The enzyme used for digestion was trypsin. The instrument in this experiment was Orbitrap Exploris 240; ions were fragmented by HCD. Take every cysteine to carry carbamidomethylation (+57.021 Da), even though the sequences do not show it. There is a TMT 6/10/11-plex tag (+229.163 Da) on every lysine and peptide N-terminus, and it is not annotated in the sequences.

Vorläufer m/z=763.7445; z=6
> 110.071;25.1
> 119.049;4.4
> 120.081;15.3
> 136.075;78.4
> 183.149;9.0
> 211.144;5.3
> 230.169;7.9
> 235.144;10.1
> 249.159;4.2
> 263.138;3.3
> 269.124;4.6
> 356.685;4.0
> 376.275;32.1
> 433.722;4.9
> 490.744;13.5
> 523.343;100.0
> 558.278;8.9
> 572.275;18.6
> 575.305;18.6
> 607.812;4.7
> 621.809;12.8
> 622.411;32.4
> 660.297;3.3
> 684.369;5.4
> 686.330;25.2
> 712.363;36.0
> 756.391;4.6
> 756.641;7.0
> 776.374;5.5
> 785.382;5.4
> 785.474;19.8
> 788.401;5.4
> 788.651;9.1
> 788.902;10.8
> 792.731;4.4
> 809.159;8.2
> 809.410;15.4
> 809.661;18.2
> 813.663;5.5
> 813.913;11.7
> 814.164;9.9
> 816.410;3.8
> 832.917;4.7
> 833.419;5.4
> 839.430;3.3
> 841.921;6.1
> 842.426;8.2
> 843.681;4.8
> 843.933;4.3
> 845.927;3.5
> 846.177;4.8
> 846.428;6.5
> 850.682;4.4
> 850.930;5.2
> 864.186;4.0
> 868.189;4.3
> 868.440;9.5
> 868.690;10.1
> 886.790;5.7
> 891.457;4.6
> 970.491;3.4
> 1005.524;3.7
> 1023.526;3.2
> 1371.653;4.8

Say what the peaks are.
y1 376.275 | y2 523.343 | y3 622.411 | y4 785.474 | b3 575.305 | b4 712.363 | b4^2+ 356.685 | b5 809.410 | b6^2+ 433.722 | b7^2+ 490.744 | b8^2+ 572.275 | b9^2+ 621.809 | b10 1371.653 | b10^2+ 686.330 | b12^2+ 785.382 | b13^2+ 841.921 | b14^2+ 891.457 | b16^2+ 970.491 | b20^3+ 792.731 | b21^3+ 816.410 | b12-H2O^2+ 776.374 | b13-H2O^2+ 832.917 | a4 684.369 | internal PI-CO 183.149 | internal PI 211.144 | internal YV-CO 235.144 | internal YV 263.138 | internal PGN 269.124 | internal PGNYVE 660.297 | Imm-H 110.071 | Imm-F 120.081 | Imm-Y 136.075 | cleaved tag 230.169 | b13-H2O^2+ 13C 833.419 | b13^2+ 13C 842.426

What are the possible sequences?
1) VMDHPGNYVEPTIVTGLAHDAPIVHQETFAPILYVFK [very high, 99%]

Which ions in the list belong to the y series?
y1, y2, y3 and y4.

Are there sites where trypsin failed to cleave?
None were missed.